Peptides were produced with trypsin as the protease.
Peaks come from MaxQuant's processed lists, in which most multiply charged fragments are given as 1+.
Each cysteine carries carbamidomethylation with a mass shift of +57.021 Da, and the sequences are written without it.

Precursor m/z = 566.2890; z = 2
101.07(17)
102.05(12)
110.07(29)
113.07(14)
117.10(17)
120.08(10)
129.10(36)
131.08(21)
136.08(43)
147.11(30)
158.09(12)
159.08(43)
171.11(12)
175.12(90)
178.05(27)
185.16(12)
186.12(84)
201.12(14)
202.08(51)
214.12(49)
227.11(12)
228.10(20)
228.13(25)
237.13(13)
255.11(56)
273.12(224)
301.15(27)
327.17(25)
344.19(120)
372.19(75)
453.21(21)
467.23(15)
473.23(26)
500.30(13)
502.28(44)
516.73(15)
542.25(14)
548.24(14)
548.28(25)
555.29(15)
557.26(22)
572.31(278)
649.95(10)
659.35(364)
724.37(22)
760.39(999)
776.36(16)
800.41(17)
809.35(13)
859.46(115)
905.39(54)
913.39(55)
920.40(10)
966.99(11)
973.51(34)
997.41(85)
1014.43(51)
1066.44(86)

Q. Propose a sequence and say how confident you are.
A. ASNVTSPSNVR
Posterior probability: 99%

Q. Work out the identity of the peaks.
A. 131.08 a2; 158.09 y1-NH3; 159.08 b2; 175.12 y1; 186.12 int(NV-CO); 201.12 int(VT); 202.08 int(SN); 214.12 int(NV); 255.11 b3-H2O; 273.12 b3; 301.15 int(SNV); 344.19 a4; 372.19 b4; 473.23 b5; 542.25 b6-H2O; 555.29 y5-NH3; 572.31 y5; 659.35 y6; 760.39 y7; 859.46 y8; 973.51 y9

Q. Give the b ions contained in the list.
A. b2, b3, b4 and b5.

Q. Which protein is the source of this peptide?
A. Uncharacterized protein LOC104218642 (LOC104218642, A0A1U7VYM5, Nicotiana sylvestris), residues 812 to 822; the same sequence is also encoded elsewhere (other genes: 2).

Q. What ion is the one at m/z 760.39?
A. m/z: 760.39 | Ion: y7 | Description: the last 7 residues (TSPSNVR), charge 1+

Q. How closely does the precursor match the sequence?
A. The error is -4.0 ppm relative to the theoretical m/z of 566.2913.